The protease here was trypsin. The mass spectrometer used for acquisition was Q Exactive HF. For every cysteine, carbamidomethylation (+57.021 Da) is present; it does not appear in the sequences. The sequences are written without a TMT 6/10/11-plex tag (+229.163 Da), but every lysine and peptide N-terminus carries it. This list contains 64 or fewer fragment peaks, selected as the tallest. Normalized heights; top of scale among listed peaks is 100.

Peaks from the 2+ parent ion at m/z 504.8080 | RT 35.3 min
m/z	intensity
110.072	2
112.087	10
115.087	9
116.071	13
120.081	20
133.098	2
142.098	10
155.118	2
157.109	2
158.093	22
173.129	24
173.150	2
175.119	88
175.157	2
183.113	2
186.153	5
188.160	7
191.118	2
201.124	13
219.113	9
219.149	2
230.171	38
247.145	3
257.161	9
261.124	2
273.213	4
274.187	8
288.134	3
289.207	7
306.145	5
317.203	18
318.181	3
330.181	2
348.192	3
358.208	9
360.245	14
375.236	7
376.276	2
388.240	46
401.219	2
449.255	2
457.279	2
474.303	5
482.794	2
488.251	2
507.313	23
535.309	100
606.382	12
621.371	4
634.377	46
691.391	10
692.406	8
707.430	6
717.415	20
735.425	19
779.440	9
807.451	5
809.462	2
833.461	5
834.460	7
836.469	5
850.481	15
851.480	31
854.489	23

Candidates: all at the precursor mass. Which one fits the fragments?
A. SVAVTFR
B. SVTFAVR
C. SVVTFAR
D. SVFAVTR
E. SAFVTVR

E, peptide SAFVTVR.

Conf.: very high, 99%
What each peak is: 112.087 [imm R-17], 120.081 [imm F], 157.109 [y1-18], 158.093 [y1-17], 173.129 [int VT-28], 175.119 [y1], 183.113 [int VT-18], 191.118 [int AF-28], 201.124 [int VT], 219.113 [int AF], 219.149 [int FV-28], 230.171 [cleaved tag], 247.145 [int FV], 257.161 [y2-17], 274.187 [y2], 289.207 [a1], 317.203 [b1], 318.181 [int AFV], 330.181 [int FVT-18], 348.192 [int FVT], 358.208 [y3-17], 360.245 [a2], 375.236 [y3], 388.240 [b2], 457.279 [y4-17], 474.303 [y4], 507.313 [a3], 535.309 [b3], 606.382 [a4], 621.371 [y5], 634.377 [b4], 692.406 [y6], 707.430 [a5], 717.415 [b5-18], 735.425 [b5]